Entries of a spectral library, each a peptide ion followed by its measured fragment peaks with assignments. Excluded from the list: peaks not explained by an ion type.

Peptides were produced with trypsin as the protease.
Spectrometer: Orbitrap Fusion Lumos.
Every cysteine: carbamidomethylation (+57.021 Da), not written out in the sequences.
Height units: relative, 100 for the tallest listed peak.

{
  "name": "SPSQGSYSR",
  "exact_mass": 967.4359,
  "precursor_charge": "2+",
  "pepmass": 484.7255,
  "msms": [
  {"mz": 784.357, "intensity": 100, "ann": "y7"},
  {"mz": 569.266, "intensity": 80, "ann": "y5"},
  {"mz": 157.097, "intensity": 47, "ann": "a2"},
  {"mz": 697.325, "intensity": 39, "ann": "y6"},
  {"mz": 881.409, "intensity": 36, "ann": "y8"},
  {"mz": 185.092, "intensity": 33, "ann": "b2"},
  {"mz": 680.297, "intensity": 17, "ann": "y6-NH3"},
  {"mz": 512.245, "intensity": 13, "ann": "y4"},
  {"mz": 254.113, "intensity": 10, "ann": "b3-H2O"},
  {"mz": 766.341, "intensity": 9, "ann": "y7-H2O"},
  {"mz": 767.331, "intensity": 8, "ann": "y7-NH3"},
  {"mz": 679.314, "intensity": 7, "ann": "y6-H2O"},
  {"mz": 175.119, "intensity": 7, "ann": "y1"},
  {"mz": 551.251, "intensity": 7, "ann": "y5-H2O"},
  {"mz": 272.122, "intensity": 7, "ann": "b3"},
  {"mz": 216.097, "intensity": 7, "ann": "internal-SQ"},
  {"mz": 968.439, "intensity": 6, "ann": "precursor"},
  {"mz": 432.696, "intensity": 5, "ann": "y8-NH3(2+)"},
  {"mz": 425.211, "intensity": 4, "ann": "y3"},
  {"mz": 432.204, "intensity": 4, "ann": "y8-H2O(2+)"},
  {"mz": 245.125, "intensity": 3, "ann": "y2-NH3"},
  {"mz": 313.150, "intensity": 3, "ann": "internal-PSQ"},
  {"mz": 136.076, "intensity": 3, "ann": "imm Y"},
  {"mz": 262.151, "intensity": 3, "ann": "y2"},
  {"mz": 295.140, "intensity": 3, "ann": "internal-PSQ-H2O"},
  {"mz": 101.070, "intensity": 3, "ann": "imm Q"}
]
}
Probability: 0.99

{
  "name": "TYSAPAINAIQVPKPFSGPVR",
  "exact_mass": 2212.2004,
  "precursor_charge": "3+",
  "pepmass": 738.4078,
  "msms": [
  {"mz": 984.562, "intensity": 100, "ann": "y9"},
  {"mz": 237.123, "intensity": 68, "ann": "a2"},
  {"mz": 1791.024, "intensity": 62, "ann": "y17"},
  {"mz": 1211.684, "intensity": 32, "ann": "y11"},
  {"mz": 334.139, "intensity": 25, "ann": "b3-H2O"},
  {"mz": 1083.632, "intensity": 22, "ann": "y10"},
  {"mz": 265.117, "intensity": 20, "ann": "b2"},
  {"mz": 1324.760, "intensity": 18, "ann": "y12"},
  {"mz": 759.414, "intensity": 18, "ann": "y7"},
  {"mz": 467.258, "intensity": 17, "ann": "internal-PAINA"},
  {"mz": 1949.087, "intensity": 15, "ann": "y19"},
  {"mz": 1509.829, "intensity": 11, "ann": "y14"},
  {"mz": 169.097, "intensity": 10, "ann": "internal-AP"},
  {"mz": 136.076, "intensity": 10, "ann": "imm Y"},
  {"mz": 352.150, "intensity": 8, "ann": "b3"},
  {"mz": 120.080, "intensity": 7, "ann": "imm F"},
  {"mz": 299.170, "intensity": 7, "ann": "internal-AIN"},
  {"mz": 1693.966, "intensity": 7, "ann": "y16"},
  {"mz": 405.177, "intensity": 7, "ann": "b4-H2O"},
  {"mz": 396.224, "intensity": 7, "ann": "internal-PAIN"},
  {"mz": 175.119, "intensity": 7, "ann": "y1"}
]
}
Probability: 0.99

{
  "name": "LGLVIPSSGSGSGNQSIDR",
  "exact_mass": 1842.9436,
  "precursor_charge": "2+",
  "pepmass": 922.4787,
  "msms": [
  {"mz": 1348.604, "intensity": 100, "ann": "y14"},
  {"mz": 284.196, "intensity": 36, "ann": "b3"},
  {"mz": 383.264, "intensity": 21, "ann": "b4"},
  {"mz": 355.269, "intensity": 16, "ann": "a4"},
  {"mz": 270.181, "intensity": 12, "ann": "internal-GLV"},
  {"mz": 1330.587, "intensity": 8, "ann": "y14-H2O"},
  {"mz": 175.119, "intensity": 8, "ann": "y1"},
  {"mz": 1461.693, "intensity": 7, "ann": "y15"},
  {"mz": 1251.553, "intensity": 7, "ann": "y13"},
  {"mz": 185.164, "intensity": 5, "ann": "internal-LV-CO"},
  {"mz": 1077.485, "intensity": 4, "ann": "y11"},
  {"mz": 1164.521, "intensity": 3, "ann": "y12"},
  {"mz": 171.112, "intensity": 3, "ann": "b2"},
  {"mz": 213.160, "intensity": 3, "ann": "internal-LV"},
  {"mz": 933.434, "intensity": 2, "ann": "y9"},
  {"mz": 490.264, "intensity": 2, "ann": "y4"},
  {"mz": 185.092, "intensity": 2, "ann": "internal-PS"}
]
}
Probability: 0.99